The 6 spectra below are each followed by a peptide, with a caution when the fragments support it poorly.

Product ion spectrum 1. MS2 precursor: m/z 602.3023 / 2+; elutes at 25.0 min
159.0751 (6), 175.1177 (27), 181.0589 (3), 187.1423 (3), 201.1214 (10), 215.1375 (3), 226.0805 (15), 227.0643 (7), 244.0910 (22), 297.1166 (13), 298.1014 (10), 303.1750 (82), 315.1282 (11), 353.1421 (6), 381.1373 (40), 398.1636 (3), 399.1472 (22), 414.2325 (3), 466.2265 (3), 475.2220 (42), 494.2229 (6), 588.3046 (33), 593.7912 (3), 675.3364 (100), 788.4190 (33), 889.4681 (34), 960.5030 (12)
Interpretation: NQ(deam)ATLN(deam)EKQR (prob. 35%); NQ(deam)ATLNEKQ(deam)R (prob. 35%); N(deam)QATLN(deam)EKQR (prob. 15%); N(deam)QATLNEKQ(deam)R (prob. 10%)
Same sequence; the site is what is uncertain.
Measured neutral mass: 1202.590 Da
Identified fragments for the first candidate: {"175.1177": "y_1", "187.1423": "internal-TL-CO", "215.1375": "internal-TL", "226.0805": "b_2-H2O", "227.0643": "b_2-NH3", "244.0910": "b_2", "297.1166": "b_3-H2O", "298.1014": "b_3-NH3", "303.1750": "y_2", "315.1282": "b_3", "398.1636": "b_4-H2O", "399.1472": "b_4-NH3", "675.3364": "y_5", "788.4190": "y_6", "889.4681": "y_7", "960.5030": "y_8"}

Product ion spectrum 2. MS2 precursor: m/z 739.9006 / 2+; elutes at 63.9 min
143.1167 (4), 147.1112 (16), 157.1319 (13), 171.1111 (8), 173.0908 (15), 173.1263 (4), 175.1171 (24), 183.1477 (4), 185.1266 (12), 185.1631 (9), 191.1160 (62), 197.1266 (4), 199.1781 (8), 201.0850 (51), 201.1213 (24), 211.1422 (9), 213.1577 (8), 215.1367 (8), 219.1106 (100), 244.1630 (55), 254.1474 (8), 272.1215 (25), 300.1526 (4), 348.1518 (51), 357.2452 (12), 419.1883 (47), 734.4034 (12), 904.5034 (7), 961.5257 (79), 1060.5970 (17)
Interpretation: no confident match
Measured neutral mass: 1477.787 Da

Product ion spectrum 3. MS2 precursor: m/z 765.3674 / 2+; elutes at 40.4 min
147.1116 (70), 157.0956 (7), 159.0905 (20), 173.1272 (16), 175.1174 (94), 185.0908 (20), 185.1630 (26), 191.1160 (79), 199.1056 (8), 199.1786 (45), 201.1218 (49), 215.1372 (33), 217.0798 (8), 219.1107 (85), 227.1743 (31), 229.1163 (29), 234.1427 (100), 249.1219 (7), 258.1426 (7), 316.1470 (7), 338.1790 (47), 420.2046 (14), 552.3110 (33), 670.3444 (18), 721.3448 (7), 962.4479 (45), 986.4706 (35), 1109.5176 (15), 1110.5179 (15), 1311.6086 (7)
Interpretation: FATTFYQ(deam)HLADSK (prob. 98%)
Calculated monoisotopic mass: 1528.7198 Da
Measured neutral mass: 1528.720 Da
Order taken from the database: F1-A2, Y6-Q7, H8-L9, A10-D11
Identified fragments: {"147.1116": "y_1", "191.1160": "a_2", "219.1107": "b_2", "234.1427": "y_2", "249.1219": "internal-TF", "420.2046": "y_4", "670.3444": "y_6", "962.4479": "y_8", "1109.5176": "y_9", "1110.5179": "b_9", "1311.6086": "y_11"}

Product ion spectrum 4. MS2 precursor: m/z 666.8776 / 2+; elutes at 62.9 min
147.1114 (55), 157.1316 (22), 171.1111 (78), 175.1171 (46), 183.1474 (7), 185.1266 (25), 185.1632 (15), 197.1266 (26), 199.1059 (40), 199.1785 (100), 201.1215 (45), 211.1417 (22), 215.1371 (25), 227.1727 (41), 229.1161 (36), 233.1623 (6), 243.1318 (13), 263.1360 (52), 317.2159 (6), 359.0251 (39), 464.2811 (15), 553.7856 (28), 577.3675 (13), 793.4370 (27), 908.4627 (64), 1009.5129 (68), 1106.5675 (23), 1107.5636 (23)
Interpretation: LLPTN(deam)TDIFGLK (prob. 99%)
Calculated monoisotopic mass: 1331.7337 Da
Measured neutral mass: 1331.741 Da
Order taken from the database: T6-D7, G10-L11
Identified fragments: {"147.1114": "y_1", "171.1111": "internal-GL", "183.1474": "internal-LP-CO", "199.1059": "internal-PT", "199.1785": "a_2", "201.1215": "internal-DI-CO", "211.1417": "internal-LP", "227.1727": "b_2", "229.1161": "internal-DI", "317.2159": "y_3", "464.2811": "y_4", "553.7856": "y_10 2+", "577.3675": "y_5", "793.4370": "y_7", "908.4627": "y_8", "1009.5129": "y_9", "1106.5675": "y_10", "1107.5636": "y_10 M+1"}

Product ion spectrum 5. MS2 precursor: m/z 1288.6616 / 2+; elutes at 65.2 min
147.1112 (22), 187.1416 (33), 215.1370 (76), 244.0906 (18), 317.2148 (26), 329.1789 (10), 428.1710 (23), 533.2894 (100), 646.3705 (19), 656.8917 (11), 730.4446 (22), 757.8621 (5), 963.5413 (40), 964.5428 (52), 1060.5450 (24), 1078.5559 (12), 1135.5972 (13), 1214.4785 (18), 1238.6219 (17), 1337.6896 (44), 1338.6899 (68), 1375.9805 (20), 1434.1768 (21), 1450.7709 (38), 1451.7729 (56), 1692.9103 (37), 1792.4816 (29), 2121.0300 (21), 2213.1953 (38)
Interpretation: TLNQPDSQLQ(deam)LTTGN(deam)GLFLSEGLK (prob. 55%); TLNQPDSQLQLTTGN(deam)GLFLSEGLK as its M+1 isotope (prob. 30%); TLNQPDSQ(deam)LQLTTGN(deam)GLFLSEGLK (prob. 10%)
Measured neutral mass: 2575.309 Da
Identified fragments for the first candidate: {"147.1112": "y_1", "187.1416": "a_2", "215.1370": "b_2", "317.2148": "y_3", "329.1789": "b_3", "428.1710": "internal-QPDS", "533.2894": "y_5", "646.3705": "y_6", "963.5413": "y_9", "1060.5450": "y_20 2+", "1078.5559": "y_10", "1135.5972": "y_11", "1337.6896": "y_13", "1338.6899": "y_13 M+1", "1450.7709": "y_14", "1451.7729": "y_14 M+1", "1692.9103": "y_16"}

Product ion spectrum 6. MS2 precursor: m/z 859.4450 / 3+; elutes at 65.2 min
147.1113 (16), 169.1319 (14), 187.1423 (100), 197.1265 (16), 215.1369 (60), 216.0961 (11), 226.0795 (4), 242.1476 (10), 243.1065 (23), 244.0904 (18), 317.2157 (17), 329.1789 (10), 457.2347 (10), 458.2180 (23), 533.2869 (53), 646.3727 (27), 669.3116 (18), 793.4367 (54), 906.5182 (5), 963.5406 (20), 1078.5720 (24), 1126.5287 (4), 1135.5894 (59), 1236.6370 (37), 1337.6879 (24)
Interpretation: TLNQPDSQLQLTTGN(deam)GLFLSEGLK as its M+1 isotope (prob. 40%); TLNQPDSQLQ(deam)LTTGN(deam)GLFLSEGLK (prob. 20%); TLNQPDSQ(deam)LQLTTGN(deam)GLFLSEGLK (prob. 20%); TLNQ(deam)PDSQLQLTTGN(deam)GLFLSEGLK (prob. 5%)
Measured neutral mass: 2575.313 Da (M+1 peak)
Identified fragments for the first candidate: {"147.1113": "y_1", "187.1423": "a_2", "197.1265": "b_2-H2O", "215.1369": "b_2", "216.0961": "internal-SQ", "242.1476": "internal-QL", "243.1065": "internal-NQ", "317.2157": "y_3", "329.1789": "b_3", "457.2347": "b_4", "533.2869": "y_5", "646.3727": "y_6", "669.3116": "b_6", "793.4367": "y_7", "906.5182": "y_8", "963.5406": "y_9", "1078.5720": "y_10", "1135.5894": "y_11", "1236.6370": "y_12", "1337.6879": "y_13"}

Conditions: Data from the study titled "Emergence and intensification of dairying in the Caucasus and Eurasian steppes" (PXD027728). Organism: Homo sapiens. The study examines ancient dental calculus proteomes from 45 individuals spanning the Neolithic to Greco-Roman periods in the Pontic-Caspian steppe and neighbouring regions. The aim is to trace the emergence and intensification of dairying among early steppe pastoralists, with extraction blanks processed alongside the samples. Peptides were produced with trypsin as the protease. Measured on Q Exactive.